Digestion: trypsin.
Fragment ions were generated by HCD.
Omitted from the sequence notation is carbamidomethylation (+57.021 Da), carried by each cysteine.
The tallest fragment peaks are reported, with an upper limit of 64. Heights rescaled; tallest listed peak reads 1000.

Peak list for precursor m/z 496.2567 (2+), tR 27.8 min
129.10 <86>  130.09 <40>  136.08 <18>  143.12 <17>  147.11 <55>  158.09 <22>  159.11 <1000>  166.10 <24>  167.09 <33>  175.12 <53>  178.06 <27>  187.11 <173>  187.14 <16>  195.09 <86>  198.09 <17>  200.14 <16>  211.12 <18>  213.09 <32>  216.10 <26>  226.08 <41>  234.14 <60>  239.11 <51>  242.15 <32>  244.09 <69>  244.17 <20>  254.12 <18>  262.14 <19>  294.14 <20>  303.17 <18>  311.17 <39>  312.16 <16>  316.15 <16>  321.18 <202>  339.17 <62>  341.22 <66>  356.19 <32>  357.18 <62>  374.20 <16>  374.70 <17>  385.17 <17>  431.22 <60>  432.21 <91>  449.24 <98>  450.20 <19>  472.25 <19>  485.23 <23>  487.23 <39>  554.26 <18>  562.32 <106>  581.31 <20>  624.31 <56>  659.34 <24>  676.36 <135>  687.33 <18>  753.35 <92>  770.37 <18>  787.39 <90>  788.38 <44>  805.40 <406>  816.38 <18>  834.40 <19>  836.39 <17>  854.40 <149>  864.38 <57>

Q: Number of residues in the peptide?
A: 9 residues long.

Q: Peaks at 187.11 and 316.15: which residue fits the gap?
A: A difference of 129.04 is observed; it matches glutamate (E), residue mass 129.04.

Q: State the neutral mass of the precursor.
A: Mass (neutral) 990.499 Da, computed as (m/z − 1.00728) × 2.

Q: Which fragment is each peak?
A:
- y1 +K, 147.11
- y2 +S, 234.14
- y3 +S, 321.18
- y4 +Q, 449.24
- y5 +L, 562.32
- y6 +N, 676.36
- y7 +E, 805.40
- b2 +SV, 187.11
- b3 +E, 316.15
- y1-H2O, 129.10
- y1-NH3, 130.09
- y3-H2O, 303.17
- y4-H2O, 431.22
- y4-NH3, 432.21
- y6-NH3, 659.34
- y7-H2O, 787.39
- y7-NH3, 788.38
- a2, 159.11
- int QS-H2O, 198.09
- int QS, 216.10
- int EN-H2O, 226.08
- int LQ, 242.15
- int EN, 244.09
- int ENL-H2O, 339.17
- int NLQ, 356.19
- int ENL, 357.18
- int ENLQ, 485.23

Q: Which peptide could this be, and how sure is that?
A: SVENLQSSK [0.99]

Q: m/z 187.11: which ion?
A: m/z 187.11 is identified as b2, representing the first 2 residues (SV), charge 1+.

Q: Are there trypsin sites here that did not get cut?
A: It has none.